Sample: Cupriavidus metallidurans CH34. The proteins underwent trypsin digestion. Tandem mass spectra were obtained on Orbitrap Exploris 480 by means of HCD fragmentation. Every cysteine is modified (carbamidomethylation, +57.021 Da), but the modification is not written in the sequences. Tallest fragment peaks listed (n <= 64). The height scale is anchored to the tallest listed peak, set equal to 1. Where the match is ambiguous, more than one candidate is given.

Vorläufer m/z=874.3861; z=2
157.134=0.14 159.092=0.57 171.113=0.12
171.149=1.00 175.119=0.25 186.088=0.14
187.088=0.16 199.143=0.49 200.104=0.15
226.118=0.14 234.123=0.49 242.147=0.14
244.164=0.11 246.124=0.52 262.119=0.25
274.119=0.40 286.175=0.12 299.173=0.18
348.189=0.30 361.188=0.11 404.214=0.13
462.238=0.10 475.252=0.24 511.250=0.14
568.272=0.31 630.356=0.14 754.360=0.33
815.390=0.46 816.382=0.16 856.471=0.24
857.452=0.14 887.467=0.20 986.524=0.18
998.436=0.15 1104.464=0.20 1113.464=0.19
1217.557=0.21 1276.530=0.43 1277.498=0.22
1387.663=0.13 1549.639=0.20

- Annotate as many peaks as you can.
  Imm-W = 159.09; a2 = 171.15; b2 = 199.14; internal SW-CO = 246.12; internal SW = 274.12; b3 = 286.18; y3 = 348.19; y4 = 511.25; y5 = 568.27; y6 = 754.36; y8 = 998.44; y9 = 1113.46; y10 = 1276.53; y12 = 1549.64

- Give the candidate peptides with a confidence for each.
  - VVSWYDN[Deamidated]EWGYSNK - strong, 95%

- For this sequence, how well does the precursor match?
  Error in ppm: +2.9 (calculated m/z 874.3836).

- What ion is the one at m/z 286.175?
  m/z 286.175: b3, the first 3 residues (VVS), charge 1+.

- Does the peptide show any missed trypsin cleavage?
  Zero missed sites.

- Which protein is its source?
  Glyceraldehyde-3-phosphate dehydrogenase (cbbG2, Q1LJ24), residues 309 to 322.